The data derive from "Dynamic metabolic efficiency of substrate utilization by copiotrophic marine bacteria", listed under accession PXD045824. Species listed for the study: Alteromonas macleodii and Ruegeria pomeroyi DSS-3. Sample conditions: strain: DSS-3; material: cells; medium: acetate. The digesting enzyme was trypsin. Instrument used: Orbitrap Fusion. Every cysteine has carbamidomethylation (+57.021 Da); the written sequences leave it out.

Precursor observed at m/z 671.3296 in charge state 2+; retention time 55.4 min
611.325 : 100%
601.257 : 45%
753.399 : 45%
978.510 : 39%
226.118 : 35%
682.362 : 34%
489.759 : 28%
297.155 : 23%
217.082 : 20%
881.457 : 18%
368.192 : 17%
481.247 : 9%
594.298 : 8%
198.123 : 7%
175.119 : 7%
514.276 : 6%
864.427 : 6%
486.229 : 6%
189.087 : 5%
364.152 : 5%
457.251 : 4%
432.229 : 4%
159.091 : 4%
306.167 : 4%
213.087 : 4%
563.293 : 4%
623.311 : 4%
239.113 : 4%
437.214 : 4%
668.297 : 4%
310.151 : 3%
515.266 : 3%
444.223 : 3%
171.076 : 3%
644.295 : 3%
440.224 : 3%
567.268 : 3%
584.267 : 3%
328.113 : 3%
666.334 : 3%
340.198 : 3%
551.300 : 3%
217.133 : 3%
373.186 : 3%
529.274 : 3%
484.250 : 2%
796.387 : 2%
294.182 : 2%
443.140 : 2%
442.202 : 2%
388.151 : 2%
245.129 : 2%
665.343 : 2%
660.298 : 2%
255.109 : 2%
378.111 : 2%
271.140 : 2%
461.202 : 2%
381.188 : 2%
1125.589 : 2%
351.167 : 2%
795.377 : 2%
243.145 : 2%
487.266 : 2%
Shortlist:
  TDFPQAAPGPGQR (prob. 99%)
Modified residues: none; Molecular formula: C58H88N18O19; Monoisotopic mass: 1340.6473 Da; Explained intensity: 76%; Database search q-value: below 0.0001; Source protein: L-aspartate oxidase (SPO3244, Q5LNG1); Protein positions: 489-501; Protein's organism: Ruegeria pomeroyi; Precursor neutral mass: 1340.645 Da; Order taken from the database: T1-D2, P10-Q12
What each peak is: [(175.119, "y1 +R"), (457.251, "y4 +PGQ"), (514.276, "y5 +G"), (611.325, "y6 +P"), (306.167, "y6²⁺"), (682.362, "y7 +A"), (753.399, "y8 +A"), (881.457, "y9 +Q"), (978.510, "y10 +P"), (489.759, "y10²⁺"), (563.293, "y11²⁺ +F"), (217.082, "b2 +TD"), (364.152, "b3 +F"), (461.202, "b4 +P"), (660.298, "b6 +QA"), (440.224, "y4-NH3"), (594.298, "y6-NH3"), (864.427, "y9-NH3"), (481.247, "y10-NH3²⁺"), (189.087, "a2"), (198.123, "int(PQ-CO)"), (217.133, "int(FP-CO)"), (226.118, "int(PQ)"), (245.129, "int(FP)"), (271.140, "int(QAA)"), (297.155, "int(PQA)"), (368.192, "int(PQAA)"), (373.186, "int(FPQ)"), (437.214, "int(PGPGQ)"), (444.223, "int(FPQA)")]